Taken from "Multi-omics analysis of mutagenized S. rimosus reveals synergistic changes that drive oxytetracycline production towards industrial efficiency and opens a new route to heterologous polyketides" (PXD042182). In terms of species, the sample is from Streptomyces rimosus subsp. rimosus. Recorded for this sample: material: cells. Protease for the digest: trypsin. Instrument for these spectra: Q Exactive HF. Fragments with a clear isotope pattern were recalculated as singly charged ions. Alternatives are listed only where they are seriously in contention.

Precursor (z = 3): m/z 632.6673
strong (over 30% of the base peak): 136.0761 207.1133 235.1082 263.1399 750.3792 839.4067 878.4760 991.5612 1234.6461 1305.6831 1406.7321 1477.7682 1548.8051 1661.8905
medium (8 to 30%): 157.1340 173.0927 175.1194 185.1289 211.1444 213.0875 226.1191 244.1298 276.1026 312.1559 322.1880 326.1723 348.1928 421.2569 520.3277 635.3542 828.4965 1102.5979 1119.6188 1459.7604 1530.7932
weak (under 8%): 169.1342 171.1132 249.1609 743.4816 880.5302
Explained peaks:
ion	m/z
y1 +R	175.1194
y2 +F	322.1880
y3 +V	421.2569
y4 +V	520.3277
y5 +D	635.3542
y6 +D	750.3792
y7 +K	878.4760
y8 +L	991.5612
y9 +Q	1119.6188
y10 +D	1234.6461
y11 +A	1305.6831
y12 +T	1406.7321
y13 +A	1477.7682
y14 +A	1548.8051
y15 +L	1661.8905
b2 +AY	235.1082
b3 +L	348.1928
y9-17	1102.5979
y13-18	1459.7604
y14-18	1530.7932
a2	207.1133
int LA-28	157.1340
int AT	173.0927
int LA	185.1289
int KD	244.1298
immonium Y	136.0761
Sequence: AYLAATADQLKDDVVFR 0.99
Modified residues: none
Monoisotopic mass: 1894.9789 Da
Intensity explained: 80%
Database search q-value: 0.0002